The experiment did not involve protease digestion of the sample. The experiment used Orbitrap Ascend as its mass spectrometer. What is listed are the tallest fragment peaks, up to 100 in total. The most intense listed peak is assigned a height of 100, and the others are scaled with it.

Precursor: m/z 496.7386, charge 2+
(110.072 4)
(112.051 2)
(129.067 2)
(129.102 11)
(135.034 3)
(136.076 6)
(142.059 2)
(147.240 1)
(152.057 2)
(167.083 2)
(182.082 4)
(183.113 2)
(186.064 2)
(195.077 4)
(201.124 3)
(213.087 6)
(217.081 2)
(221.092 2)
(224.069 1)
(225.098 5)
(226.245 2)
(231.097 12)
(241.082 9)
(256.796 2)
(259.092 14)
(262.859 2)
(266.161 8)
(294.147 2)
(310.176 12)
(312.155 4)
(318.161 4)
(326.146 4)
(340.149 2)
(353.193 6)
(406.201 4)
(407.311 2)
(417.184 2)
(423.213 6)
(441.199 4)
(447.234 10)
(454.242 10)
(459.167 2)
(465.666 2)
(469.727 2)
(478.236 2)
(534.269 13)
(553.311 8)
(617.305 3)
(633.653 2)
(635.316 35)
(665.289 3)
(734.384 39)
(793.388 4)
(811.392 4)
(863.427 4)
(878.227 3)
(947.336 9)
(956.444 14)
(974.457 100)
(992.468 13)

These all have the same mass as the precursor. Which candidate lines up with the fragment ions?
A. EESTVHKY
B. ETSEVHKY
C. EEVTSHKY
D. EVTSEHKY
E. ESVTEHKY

Option C. b and y ions matched to peaks: 8 for A, 7 for B, 11 for C, 6 for D and 7 for E.

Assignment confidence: 0.99
Identified fragments: 110.072 [H immonium], 136.076 [Y immonium], 182.082 [y1], 183.113 [int VT-18], 201.124 [int VT], 225.098 [int SH], 231.097 [a2], 241.082 [b2-18], 259.092 [b2], 266.161 [int HK], 310.176 [y2], 318.161 [y5(2+)], 326.146 [int TSH], 340.149 [b3-18], 353.193 [int SHK], 406.201 [b7(2+)], 423.213 [y7-18(2+)], 441.199 [b4-18], 447.234 [y3], 454.242 [int TSHK], 534.269 [y4], 617.305 [y5-18], 635.316 [y5], 665.289 [b6-18], 734.384 [y6], 793.388 [b7-18], 811.392 [b7], 863.427 [y7], 992.468 [precursor]